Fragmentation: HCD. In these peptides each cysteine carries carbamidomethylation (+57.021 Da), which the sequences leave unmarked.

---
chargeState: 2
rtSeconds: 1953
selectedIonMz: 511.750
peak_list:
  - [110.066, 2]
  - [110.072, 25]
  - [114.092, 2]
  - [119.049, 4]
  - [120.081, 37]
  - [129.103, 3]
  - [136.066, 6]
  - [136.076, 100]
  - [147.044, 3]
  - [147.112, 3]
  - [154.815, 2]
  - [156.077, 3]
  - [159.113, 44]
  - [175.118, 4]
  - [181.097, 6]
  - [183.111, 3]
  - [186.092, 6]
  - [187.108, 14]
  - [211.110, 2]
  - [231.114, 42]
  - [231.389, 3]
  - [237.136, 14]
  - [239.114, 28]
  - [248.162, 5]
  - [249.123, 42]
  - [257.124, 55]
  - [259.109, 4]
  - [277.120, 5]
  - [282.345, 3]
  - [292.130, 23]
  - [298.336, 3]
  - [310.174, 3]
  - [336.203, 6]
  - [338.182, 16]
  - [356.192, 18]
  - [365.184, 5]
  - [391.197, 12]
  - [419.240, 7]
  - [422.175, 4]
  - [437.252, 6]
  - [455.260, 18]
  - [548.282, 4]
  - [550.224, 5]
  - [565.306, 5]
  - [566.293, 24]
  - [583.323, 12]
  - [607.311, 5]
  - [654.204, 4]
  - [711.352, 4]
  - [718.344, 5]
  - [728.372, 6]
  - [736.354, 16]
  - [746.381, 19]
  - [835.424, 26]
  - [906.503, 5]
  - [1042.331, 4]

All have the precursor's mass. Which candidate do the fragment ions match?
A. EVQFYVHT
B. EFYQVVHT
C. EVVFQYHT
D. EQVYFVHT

It's B: EFYQVVHT. Ion matches (b and y): 2 for A, 6 for B, 1 for C and 2 for D.

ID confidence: very strong
Peaks accounted for: y2 (257.12), y3 (356.19), y4 (455.26), y5 (583.32), y6 (746.38), b2 (277.12), y2-H2O (239.11), y3-H2O (338.18), y4-H2O (437.25), y5-H2O (565.31), y5-NH3 (566.29), y6-H2O (728.37), y6-NH3^2 (365.18), b2-H2O (259.11), b3-H2O (422.18), b4-H2O (550.22), a2 (249.12), int(VH) (237.14), int(YQ) (292.13), int(VVH) (336.20), int(YQV) (391.20), Imm-H (110.07), Imm-F (120.08), Imm-Y (136.08)